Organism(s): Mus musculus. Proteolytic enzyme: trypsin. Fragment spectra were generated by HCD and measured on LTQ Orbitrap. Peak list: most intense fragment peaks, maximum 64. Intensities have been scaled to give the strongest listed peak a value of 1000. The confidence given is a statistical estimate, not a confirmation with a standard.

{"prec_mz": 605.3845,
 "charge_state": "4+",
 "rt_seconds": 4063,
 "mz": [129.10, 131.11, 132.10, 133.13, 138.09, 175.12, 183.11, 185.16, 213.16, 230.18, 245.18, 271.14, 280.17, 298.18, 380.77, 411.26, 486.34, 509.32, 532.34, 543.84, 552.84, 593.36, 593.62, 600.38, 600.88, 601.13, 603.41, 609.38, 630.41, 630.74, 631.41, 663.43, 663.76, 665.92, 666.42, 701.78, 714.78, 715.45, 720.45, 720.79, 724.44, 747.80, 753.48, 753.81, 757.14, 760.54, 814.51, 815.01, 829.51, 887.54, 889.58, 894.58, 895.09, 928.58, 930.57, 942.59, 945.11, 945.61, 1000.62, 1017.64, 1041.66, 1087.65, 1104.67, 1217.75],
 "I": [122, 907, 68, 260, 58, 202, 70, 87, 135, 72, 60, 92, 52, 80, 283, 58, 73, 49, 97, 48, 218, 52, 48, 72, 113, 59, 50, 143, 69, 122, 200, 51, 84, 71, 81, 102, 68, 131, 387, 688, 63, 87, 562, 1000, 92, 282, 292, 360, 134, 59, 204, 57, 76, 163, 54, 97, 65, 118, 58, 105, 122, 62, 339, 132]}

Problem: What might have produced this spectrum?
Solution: [+32.0564]-QVGNVTK[+32.0564]PTVIISQEGGK[+32.0564]VVIR
Match confidence: 90%

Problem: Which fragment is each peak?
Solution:
| m/z | ion |
|---|---|
| 175.12 | y_1 |
| 486.34 | y_4 |
| 760.54 | y_7 |
| 380.77 | y_7 2+ |
| 889.58 | y_8 |
| 1017.64 | y_9 |
| 509.32 | y_9 2+ |
| 1104.67 | y_10 |
| 552.84 | y_10 2+ |
| 1217.75 | y_11 |
| 609.38 | y_11 2+ |
| 665.92 | y_12 2+ |
| 715.45 | y_13 2+ |
| 814.51 | y_15 2+ |
| 894.58 | y_16 2+ |
| 945.11 | y_17 2+ |
| 630.41 | y_17 3+ |
| 663.43 | y_18 3+ |
| 720.45 | y_20 3+ |
| 753.48 | y_21 3+ |
| 1000.62 | y_9-NH3 |
| 1087.65 | y_10-NH3 |
| 543.84 | y_10-H2O 2+ |
| 133.13 | a_1 |
| 600.88 | prec-H2O 4+ |
| 601.13 | prec-NH3 4+ |
| 271.14 | internal VGN |
| 280.17 | internal PTV-H2O |
| 298.18 | internal PTV |
| 411.26 | internal PTVI |
| 630.74 | y_17 3+ isotope |
| 663.76 | y_18 3+ isotope |
| 666.42 | y_12 2+ isotope |
| 720.79 | y_20 3+ isotope |
| 753.81 | y_21 3+ isotope |
| 815.01 | y_15 2+ isotope |
| 895.09 | y_16 2+ isotope |
| 945.61 | y_17 2+ isotope |

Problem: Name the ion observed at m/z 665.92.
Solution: m/z 665.92 represents y_12 2+, namely the last 12 residues (IISQEGGKVVIR), charge 2+.

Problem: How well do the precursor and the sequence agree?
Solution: The computed m/z is 605.3854; the error is therefore -1.4 ppm.

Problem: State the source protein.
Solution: Fatty acid-binding protein, brain (Fabp7, P51880), residues 32 to 53.

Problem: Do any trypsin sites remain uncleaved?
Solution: Zero missed sites.